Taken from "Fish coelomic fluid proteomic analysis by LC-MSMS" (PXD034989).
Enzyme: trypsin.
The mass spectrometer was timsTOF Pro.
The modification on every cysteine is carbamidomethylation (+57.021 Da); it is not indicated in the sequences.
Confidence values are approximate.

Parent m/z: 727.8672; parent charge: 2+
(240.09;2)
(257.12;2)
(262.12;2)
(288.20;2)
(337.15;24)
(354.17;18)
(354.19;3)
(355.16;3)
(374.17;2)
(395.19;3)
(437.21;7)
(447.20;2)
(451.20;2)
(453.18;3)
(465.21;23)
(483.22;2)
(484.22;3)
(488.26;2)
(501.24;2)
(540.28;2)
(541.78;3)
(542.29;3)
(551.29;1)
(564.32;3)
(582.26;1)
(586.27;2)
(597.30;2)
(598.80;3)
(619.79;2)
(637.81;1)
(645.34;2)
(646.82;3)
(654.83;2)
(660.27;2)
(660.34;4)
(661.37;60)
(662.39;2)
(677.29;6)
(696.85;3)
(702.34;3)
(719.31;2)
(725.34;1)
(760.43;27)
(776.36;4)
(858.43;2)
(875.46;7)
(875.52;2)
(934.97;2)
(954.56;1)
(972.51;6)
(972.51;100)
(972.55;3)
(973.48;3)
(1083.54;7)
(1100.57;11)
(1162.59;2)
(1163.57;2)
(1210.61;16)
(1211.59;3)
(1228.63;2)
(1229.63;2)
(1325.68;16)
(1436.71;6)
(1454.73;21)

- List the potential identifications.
  - EPQQPDVPFELR [very high]

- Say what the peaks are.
  972.51 y8
661.37 y5
760.43 y6
337.15 b3-H2O
465.21 b4-H2O
1454.73 precursor
354.17 internal PQQ
1210.61 y10-H2O
1325.68 y11
1100.57 y9
875.46 y7
1083.54 y9-NH3
677.29 b6-H2O
776.36 b7-H2O
355.16 b3
541.78 y9-H2O^2
564.32 y4
257.12 internal QQ
483.22 b4
1229.63 y10 iso1
288.20 y2
654.83 y11-NH3^2
858.43 y7-NH3
1228.63 y10

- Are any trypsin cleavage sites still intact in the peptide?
  None were missed.

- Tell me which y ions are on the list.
  y2, y4, y5, y6, y7, y8, y9, y10 and y11.

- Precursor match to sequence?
  Theoretical m/z = 727.8673, thus error = -0.2 ppm.

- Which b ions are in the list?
  b3 and b4.